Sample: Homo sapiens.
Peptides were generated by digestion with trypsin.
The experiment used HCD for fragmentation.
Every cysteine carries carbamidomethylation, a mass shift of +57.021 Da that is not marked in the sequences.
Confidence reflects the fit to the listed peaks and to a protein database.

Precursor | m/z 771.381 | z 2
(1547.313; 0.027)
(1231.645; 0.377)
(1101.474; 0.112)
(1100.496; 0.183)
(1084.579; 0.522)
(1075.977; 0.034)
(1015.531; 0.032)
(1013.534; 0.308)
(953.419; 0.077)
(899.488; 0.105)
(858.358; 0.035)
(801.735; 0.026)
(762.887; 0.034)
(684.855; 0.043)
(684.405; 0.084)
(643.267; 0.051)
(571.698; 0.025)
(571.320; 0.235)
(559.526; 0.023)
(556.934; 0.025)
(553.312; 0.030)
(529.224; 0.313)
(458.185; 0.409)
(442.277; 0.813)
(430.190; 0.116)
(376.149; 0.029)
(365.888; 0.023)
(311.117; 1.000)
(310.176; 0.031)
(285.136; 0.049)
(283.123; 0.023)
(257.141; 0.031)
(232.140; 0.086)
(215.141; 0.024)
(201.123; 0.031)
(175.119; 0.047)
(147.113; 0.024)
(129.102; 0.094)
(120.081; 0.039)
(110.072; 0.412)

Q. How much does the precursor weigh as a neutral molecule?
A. The m/z less the proton mass (1.00728), all multiplied by 2, is 1540.747 Da.

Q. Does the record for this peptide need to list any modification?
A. Yes, record acetylation on the N-terminus.

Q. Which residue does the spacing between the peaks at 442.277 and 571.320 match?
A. A residue mass of 129.043, that of glutamate (E), matches the observed gap of 129.043.

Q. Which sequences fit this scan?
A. {"(+42.01)-MHFANQSIEPLGR": "confident"}

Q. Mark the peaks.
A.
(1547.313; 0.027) ?
(1231.645; 0.377) y(11)
(1101.474; 0.112) ?
(1100.496; 0.183) ?
(1084.579; 0.522) y(10)
(1075.977; 0.034) ?
(1015.531; 0.032) ?
(1013.534; 0.308) y(9)
(953.419; 0.077) ?
(899.488; 0.105) y(8)
(858.358; 0.035) b(7)
(801.735; 0.026) ?
(762.887; 0.034) ?
(684.855; 0.043) y(12)²⁺
(684.405; 0.084) y(6)
(643.267; 0.051) b(5)
(571.698; 0.025) ?
(571.320; 0.235) y(5)
(559.526; 0.023) ?
(556.934; 0.025) ?
(553.312; 0.030) y(5)-H2O
(529.224; 0.313) b(4)
(458.185; 0.409) b(3)
(442.277; 0.813) y(4)
(430.190; 0.116) a(3)
(376.149; 0.029) ?
(365.888; 0.023) ?
(311.117; 1.000) b(2)
(310.176; 0.031) ?
(285.136; 0.049) int. HF
(283.123; 0.023) a(2)
(257.141; 0.031) int. HF-CO
(232.140; 0.086) y(2)
(215.141; 0.024) ?
(201.123; 0.031) int. SI
(175.119; 0.047) y(1)
(147.113; 0.024) ?
(129.102; 0.094) ?
(120.081; 0.039) Imm-F
(110.072; 0.412) Imm-H

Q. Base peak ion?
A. m/z 311.117 is due to b(2), that is, the first 2 residues (MH), charge 1+.